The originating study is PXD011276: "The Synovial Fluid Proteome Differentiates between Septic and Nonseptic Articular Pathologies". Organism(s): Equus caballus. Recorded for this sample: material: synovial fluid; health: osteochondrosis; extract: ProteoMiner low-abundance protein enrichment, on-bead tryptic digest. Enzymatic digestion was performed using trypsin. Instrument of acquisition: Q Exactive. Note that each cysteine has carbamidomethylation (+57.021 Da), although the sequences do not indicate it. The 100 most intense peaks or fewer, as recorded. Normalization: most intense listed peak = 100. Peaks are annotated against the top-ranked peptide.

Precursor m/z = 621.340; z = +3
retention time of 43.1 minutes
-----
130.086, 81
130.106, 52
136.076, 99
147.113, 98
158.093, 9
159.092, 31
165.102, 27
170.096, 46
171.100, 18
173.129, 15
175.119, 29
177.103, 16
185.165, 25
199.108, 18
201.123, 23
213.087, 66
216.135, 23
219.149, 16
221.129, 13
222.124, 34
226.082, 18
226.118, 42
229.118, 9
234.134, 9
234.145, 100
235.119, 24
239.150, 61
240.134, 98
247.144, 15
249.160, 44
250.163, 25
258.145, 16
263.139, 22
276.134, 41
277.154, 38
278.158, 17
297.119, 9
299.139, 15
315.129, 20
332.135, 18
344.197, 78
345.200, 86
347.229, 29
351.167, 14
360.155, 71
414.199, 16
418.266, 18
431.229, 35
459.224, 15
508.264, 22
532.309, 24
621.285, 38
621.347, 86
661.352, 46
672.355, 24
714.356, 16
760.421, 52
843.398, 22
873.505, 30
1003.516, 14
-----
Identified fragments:
ion	m/z
y1 +K	147.113
y2 +S	234.145
y3 +L	347.229
y4 +A	418.266
y5 +N	532.309
y6 +E	661.352
y7 +V	760.421
y8 +L	873.505
y1-NH3	130.086
y2-H2O	216.135
y4-NH3++	201.123
y5-NH3++	258.145
b2-H2O	239.150
b2-NH3	240.134
b6-H2O	714.356
b7-H2O	843.398
int ENA-H2O	297.119
int ENA	315.129
int VENA	414.199
Sequences that fit: {"QKFQEAEKLVENALSK": "secure, 99%"}
Modified residues: none
Theoretical neutral mass: 1860.9945 Da
Share of listed intensity explained: 37%
Neutral mass: 1860.998 Da
Order not fixed by the main ion series: Q1-K8